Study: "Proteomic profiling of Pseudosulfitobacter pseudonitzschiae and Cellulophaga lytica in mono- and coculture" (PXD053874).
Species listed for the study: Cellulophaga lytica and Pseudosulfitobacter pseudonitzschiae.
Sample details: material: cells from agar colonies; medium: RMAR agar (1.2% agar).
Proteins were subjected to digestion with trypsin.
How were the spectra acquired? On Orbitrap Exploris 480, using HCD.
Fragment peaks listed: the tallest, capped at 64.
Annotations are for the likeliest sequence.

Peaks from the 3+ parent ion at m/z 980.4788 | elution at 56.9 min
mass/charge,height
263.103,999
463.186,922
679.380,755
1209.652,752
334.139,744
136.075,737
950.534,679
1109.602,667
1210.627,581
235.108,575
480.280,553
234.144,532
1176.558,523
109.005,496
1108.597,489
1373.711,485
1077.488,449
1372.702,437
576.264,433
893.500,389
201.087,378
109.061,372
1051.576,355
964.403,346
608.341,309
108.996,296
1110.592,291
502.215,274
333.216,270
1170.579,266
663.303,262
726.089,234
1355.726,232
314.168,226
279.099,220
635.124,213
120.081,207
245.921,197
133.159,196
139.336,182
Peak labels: y2 at 234.144 | y3 at 333.216 | y4 at 480.280 | y5 at 608.341 | y6 at 679.380 | y8 at 893.500 | y9 at 950.534 | y10 at 1051.576 | y11 at 1108.597 | y12 at 1209.652 | y13 at 1372.702 | b2 at 263.103 | b3 at 334.139 | b4 at 463.186 | b5 at 576.264 | b6 at 663.303 | b9 at 964.403 | b10 at 1077.488 | b11 at 1176.558 | y2-NH3^2 at 109.061 | a2 at 235.108 | internal-AE at 201.087 | internal-YD at 279.099 | imm. F at 120.081 | imm. Y at 136.075 | y11 isotope at 1109.602 | y13 isotope at 1373.711
Best hit: DFAELSGDELVYDLYTGTGTIAQFVSK
Estimated confidence: high, 99%
Runners-up: n/a
Mods: none | Elemental formula: C133H199N29O46 | Calculated monoisotopic mass: 2938.4124 Da | Precursor mass error: +0.7 ppm | Intensity explained: 79% | Backbone bonds with an ion: 19 of 26 | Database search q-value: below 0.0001 | From protein: RNA methyltransferase, TrmA family (Celly_0231, F0RH28) | Protein positions: 316-342 | Measured neutral mass: 2938.415 Da | Order taken from the database: D1-F2, G7-E9, Y12-L14, T20-I21, S26-K27